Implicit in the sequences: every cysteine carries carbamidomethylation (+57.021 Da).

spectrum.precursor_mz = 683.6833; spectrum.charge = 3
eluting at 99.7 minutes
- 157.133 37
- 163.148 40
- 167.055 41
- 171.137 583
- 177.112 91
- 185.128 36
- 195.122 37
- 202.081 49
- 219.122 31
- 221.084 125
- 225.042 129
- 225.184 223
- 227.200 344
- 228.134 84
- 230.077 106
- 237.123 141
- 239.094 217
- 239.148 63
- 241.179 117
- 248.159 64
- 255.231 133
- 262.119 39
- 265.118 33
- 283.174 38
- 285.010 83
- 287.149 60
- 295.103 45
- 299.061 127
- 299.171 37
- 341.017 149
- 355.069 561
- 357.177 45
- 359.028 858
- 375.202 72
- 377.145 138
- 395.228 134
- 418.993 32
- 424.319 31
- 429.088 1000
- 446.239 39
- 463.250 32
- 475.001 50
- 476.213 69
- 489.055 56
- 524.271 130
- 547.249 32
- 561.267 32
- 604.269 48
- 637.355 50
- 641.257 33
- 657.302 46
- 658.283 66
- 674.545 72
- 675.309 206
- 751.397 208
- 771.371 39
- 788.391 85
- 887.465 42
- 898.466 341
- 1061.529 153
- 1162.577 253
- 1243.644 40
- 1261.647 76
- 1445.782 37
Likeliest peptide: NDFVQALVTYFNIEFTK (prob. 0.99)
Calculated mass: 2048.0255 Da; Precursor mass error: +1.3 ppm; Matched intensity: 30%; Measured neutral mass: 2048.028 Da; Order not fixed by the main ion series: N1-D2, T16-K17
Peak assignments: {"248.159": "y2", "395.228": "y3", "524.271": "y4", "637.355": "y5", "751.397": "y6", "898.466": "y7", "1061.529": "y8", "1162.577": "y9", "1261.647": "y10", "230.077": "b2", "377.145": "b3", "476.213": "b4", "604.269": "b5", "675.309": "b6", "788.391": "b7", "887.465": "b8", "1243.644": "y10-H2O", "657.302": "b6-H2O", "658.283": "b6-NH3", "771.371": "b7-NH3", "202.081": "a2", "299.171": "int VQA", "357.177": "int NIE", "375.202": "int FVQ", "446.239": "int FVQA"}

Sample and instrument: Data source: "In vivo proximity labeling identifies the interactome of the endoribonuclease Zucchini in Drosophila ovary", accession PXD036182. Derived from Drosophila melanogaster. Conditions of this sample: material: ovary; genotype: transgenic Zucchini-TurboID; treatment: bait: Zucchini-TurboID; extract: streptavidin-enriched biotinylated peptides. The proteins underwent trypsin digestion. Mass spectrometer: Orbitrap Eclipse. Fragmentation method: HCD.